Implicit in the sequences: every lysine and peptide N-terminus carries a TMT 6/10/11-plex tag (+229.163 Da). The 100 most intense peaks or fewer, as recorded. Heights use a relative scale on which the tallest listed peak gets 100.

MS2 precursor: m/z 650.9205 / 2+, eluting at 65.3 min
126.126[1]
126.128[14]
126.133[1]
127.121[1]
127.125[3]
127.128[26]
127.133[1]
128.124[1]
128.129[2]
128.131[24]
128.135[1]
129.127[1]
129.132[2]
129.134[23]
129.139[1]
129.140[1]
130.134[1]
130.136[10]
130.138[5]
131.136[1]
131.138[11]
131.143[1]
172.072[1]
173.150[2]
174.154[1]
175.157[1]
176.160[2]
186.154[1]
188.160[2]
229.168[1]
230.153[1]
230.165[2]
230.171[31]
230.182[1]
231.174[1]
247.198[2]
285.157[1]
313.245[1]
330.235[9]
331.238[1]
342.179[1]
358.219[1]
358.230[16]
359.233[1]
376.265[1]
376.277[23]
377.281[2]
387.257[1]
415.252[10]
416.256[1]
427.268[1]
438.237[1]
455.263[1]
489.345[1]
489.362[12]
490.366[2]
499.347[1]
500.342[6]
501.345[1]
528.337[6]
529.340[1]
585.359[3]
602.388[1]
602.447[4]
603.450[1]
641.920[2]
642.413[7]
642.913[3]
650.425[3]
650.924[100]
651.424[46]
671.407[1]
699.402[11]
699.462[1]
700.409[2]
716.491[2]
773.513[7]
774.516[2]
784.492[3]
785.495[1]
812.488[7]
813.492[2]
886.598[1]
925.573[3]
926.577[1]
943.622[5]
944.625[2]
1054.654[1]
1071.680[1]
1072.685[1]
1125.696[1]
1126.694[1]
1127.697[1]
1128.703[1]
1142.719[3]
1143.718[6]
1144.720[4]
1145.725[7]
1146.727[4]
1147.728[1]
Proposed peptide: QGLGNIIK (0.99)
PTMs: only the fixed ones | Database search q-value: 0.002 | Source protein: ATP synthase subunit g (ATPsynG, Q9VKM3) | Protein's organism: Drosophila melanogaster | Precursor neutral mass: 1299.826 Da
Annotated peaks:
126.126 reporter
126.128 reporter
126.133 reporter
127.121 reporter
127.125 reporter
127.128 reporter
127.133 reporter
128.124 reporter
128.129 reporter
128.131 reporter
128.135 reporter
129.127 reporter
129.132 reporter
129.134 reporter
129.139 reporter
129.140 reporter
130.134 reporter
130.136 reporter
130.138 reporter
131.136 reporter
131.138 reporter
131.143 reporter
172.072 int. GN
230.171 tag ion
231.174 tag ion iso1
285.157 int. LGN
330.235 a1
331.238 a1 iso1
342.179 int. GLGN
358.230 b1
359.233 b1 iso1
376.277 y1
377.281 y1 iso1
387.257 y5²⁺
415.252 b2
416.256 b2 iso1
489.362 y2
490.366 y2 iso1
500.342 a3
501.345 a3 iso1
528.337 b3
529.340 b3 iso1
585.359 b4
602.447 y3
603.450 y3 iso1
641.920 prec-H2O²⁺
642.413 prec-NH3²⁺
642.913 prec-NH3²⁺ iso1
650.924 prec²⁺
651.424 prec²⁺ iso1
671.407 a5
699.402 b5
699.462 y4-NH3
700.409 b5 iso1
716.491 y4
773.513 y5
774.516 y5 iso1
784.492 a6
785.495 a6 iso1
812.488 b6
813.492 b6 iso1
886.598 y6
925.573 b7
926.577 b7 iso1
943.622 y7
944.625 y7 iso1

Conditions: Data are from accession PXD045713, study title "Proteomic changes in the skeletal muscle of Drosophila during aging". The origin of the sample is Drosophila melanogaster. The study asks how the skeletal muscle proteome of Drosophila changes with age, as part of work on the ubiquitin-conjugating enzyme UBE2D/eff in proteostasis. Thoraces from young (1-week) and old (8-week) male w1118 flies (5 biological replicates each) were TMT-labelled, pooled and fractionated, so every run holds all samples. Peptides were produced with trypsin as the protease. How were the spectra acquired? On Orbitrap Fusion, using HCD.